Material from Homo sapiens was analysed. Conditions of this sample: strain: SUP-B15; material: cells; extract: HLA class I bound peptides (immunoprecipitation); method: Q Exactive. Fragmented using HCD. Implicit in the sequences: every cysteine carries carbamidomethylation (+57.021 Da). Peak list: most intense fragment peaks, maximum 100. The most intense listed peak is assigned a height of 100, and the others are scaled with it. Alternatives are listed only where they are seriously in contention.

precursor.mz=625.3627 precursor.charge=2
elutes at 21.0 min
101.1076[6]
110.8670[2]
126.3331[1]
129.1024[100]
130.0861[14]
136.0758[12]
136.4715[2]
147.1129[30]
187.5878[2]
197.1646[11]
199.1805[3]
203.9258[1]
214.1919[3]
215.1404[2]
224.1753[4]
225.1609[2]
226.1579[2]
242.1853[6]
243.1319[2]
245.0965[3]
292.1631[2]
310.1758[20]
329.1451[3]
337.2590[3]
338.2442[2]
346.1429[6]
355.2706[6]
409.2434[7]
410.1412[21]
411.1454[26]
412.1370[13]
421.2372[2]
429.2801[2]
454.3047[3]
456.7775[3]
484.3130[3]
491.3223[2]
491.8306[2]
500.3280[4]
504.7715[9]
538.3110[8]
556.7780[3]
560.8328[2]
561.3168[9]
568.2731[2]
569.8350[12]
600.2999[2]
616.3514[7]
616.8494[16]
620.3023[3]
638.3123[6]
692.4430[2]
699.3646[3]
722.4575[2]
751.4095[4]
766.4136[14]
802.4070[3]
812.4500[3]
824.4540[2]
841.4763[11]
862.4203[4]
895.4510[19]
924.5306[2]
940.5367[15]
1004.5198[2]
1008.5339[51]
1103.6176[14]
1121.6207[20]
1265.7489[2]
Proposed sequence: KLLEKNDVYK
ID confidence: very high
Modified residues: none
Monoisotopic mass: 1248.7078 Da
Mass error: +2.4 ppm
Backbone bonds with an ion: 8 of 9
Organism: Homo sapiens
Measured neutral mass: 1248.711 Da
Order taken from the database: N6-D7
Fragment assignments:
a(1)+: 101.1076
y(1)-H2O+: 129.1024
y(1)-NH3+: 130.0861
imm. Y: 136.0758
y(1)+: 147.1129
a(2)+: 214.1919
int(LE-CO): 215.1404
b(2)-H2O+: 224.1753
b(2)-NH3+: 225.1609
b(2)+: 242.1853
int(LE): 243.1319
y(2)-H2O+: 292.1631
y(2)+: 310.1758
int(NDV): 329.1451
b(3)-H2O+: 337.2590
b(3)-NH3+: 338.2442
b(3)+: 355.2706
y(3)+: 409.2434
b(7)++: 421.2372
b(4)+: 484.3130
y(8)++: 504.7715
y(9)++: 561.3168
parent-H2O++: 616.3514
parent-NH3++: 616.8494
y(5)-H2O+: 620.3023
y(5)+: 638.3123
y(6)+: 766.4136
b(7)-NH3+: 824.4540
b(7)+: 841.4763
y(7)+: 895.4510
b(8)+: 940.5367
y(8)+: 1008.5339
b(9)+: 1103.6176
y(9)+: 1121.6207